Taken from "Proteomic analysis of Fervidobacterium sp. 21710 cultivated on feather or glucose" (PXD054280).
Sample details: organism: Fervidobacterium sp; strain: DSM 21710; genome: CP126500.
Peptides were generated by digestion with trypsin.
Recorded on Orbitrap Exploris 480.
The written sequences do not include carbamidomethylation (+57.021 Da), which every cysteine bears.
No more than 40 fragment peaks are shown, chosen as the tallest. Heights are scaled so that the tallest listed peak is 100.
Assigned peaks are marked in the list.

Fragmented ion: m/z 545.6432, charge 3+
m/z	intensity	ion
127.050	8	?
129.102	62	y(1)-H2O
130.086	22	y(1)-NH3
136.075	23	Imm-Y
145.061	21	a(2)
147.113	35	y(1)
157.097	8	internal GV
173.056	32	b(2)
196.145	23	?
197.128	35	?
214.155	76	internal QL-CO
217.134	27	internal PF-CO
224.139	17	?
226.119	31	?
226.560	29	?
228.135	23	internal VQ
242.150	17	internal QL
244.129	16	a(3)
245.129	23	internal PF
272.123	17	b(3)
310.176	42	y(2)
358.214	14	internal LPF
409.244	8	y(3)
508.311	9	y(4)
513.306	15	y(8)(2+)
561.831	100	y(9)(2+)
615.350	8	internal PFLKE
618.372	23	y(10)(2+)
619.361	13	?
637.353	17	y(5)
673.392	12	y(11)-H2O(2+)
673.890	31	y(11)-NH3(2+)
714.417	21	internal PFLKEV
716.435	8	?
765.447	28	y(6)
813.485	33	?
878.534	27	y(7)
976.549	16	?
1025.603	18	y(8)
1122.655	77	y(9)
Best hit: DGVQLPFLKEVVYK
Match confidence: high
Could also be: -
Modified residues: none
Cleavages seen: 12 of 13
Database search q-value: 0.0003